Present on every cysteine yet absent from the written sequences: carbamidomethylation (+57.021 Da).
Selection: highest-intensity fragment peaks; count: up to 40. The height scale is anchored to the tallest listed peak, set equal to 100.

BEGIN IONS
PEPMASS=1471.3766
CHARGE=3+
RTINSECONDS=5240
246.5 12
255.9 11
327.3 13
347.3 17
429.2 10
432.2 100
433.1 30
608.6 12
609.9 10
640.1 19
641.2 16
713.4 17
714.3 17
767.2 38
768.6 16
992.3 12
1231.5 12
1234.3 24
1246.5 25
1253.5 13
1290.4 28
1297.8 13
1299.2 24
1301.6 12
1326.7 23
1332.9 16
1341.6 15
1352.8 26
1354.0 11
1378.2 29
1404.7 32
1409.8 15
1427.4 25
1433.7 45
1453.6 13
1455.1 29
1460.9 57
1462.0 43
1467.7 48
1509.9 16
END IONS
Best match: unassigned
Precursor neutral mass: 4411.108 Da

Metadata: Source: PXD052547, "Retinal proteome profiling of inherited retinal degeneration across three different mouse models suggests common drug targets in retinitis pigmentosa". Sample: Mus musculus. Sample details: material: retina; genotype: RhoP23H/WT heterozygous; health: retinitis pigmentosa model (autosomal dominant). Peptides were generated by digestion with trypsin. MS2 spectra: HCD, acquired on Orbitrap Fusion Lumos. Fragment m/z values are accurate only to about 0.5.